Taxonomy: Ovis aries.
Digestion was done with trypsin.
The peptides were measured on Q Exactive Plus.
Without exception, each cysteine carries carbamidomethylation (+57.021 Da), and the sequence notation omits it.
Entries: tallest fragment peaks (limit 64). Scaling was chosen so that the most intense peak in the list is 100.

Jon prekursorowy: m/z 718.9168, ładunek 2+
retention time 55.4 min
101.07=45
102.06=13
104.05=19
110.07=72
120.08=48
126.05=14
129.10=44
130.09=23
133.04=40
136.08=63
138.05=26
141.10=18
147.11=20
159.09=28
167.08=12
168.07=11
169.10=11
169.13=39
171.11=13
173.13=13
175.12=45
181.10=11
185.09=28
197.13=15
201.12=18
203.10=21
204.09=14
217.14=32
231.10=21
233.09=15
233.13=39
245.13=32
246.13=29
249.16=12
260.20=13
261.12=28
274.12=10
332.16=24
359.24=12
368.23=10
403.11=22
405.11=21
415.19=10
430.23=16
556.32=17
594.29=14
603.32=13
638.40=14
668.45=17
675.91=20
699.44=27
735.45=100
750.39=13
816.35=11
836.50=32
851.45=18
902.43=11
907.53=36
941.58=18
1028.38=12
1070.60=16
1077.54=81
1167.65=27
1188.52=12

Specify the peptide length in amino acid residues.
14 amino acid residues.

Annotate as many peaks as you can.
  136.08 immonium Y
  171.11 b2
  175.12 y1
  332.16 int. PYA
  368.23 y7(2+)
  638.40 y6
  735.45 y7
  836.50 y8
  907.53 y9
  1070.60 y10
  1167.65 y11

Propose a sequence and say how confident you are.
1) LGVPYATPPVGPLR: very high

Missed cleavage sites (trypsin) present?
Missed cleavages: none.

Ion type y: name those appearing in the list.
y1, y6, y7, y8, y9, y10 and y11.

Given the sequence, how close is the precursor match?
Theory gives m/z 718.9166; the error is then +0.2 ppm.

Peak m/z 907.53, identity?
m/z 907.53, ion y9, the last 9 residues (ATPPVGPLR), charge 1+.